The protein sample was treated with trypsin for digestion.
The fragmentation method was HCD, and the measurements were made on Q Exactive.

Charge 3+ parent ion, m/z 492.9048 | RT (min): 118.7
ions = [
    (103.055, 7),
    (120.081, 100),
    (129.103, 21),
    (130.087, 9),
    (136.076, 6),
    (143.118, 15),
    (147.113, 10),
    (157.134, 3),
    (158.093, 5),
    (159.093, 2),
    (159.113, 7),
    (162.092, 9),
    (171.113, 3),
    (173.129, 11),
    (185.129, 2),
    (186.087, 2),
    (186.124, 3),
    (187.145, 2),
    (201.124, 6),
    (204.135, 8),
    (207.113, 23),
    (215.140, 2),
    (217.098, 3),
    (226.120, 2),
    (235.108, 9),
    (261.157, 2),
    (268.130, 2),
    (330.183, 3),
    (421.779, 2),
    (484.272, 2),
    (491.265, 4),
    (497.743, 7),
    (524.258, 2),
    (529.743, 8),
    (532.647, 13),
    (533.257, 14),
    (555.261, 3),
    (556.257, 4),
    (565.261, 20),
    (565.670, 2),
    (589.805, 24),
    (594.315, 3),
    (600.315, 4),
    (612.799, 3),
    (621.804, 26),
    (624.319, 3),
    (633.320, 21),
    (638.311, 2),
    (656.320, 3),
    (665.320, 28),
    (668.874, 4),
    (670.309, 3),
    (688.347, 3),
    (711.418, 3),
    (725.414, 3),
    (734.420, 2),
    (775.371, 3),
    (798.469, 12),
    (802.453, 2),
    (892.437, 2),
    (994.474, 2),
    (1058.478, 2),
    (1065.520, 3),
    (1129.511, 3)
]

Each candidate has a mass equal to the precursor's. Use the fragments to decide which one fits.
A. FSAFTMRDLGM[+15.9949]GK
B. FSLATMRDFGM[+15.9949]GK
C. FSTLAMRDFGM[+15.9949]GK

B fits best. Count the b and y ions that match: 5 for A, 10 for B and 6 for C.

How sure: 90%
Close rivals: FSLATM[+15.9949]RDFGMGK, probability 10%
Assignments (best match):
- 120.08: imm(F)
- 129.10: y1-H2O
- 130.09: y1-NH3
- 147.11: y1
- 157.13: internal LA-CO
- 173.13: internal SL-CO
- 185.13: internal LA
- 186.12: y2-H2O
- 201.12: internal SL
- 204.14: y2
- 207.11: a2
- 217.10: b2-H2O
- 235.11: b2
- 330.18: b3-H2O
- 491.27: y5-CH4SO
- 497.74: y9-CH4SO^2+
- 529.74: y9^2+
- 555.26: y5
- 556.26: y10-H2O^2+
- 565.26: y10^2+
- 589.81: y11-CH4SO^2+
- 612.80: y11-H2O^2+
- 621.80: y11^2+
- 633.32: y12-CH4SO^2+
- 656.32: y12-H2O^2+
- 665.32: y12^2+
- 994.47: y9-CH4SO
- 1058.48: y9
- 1065.52: y10-CH4SO
- 1129.51: y10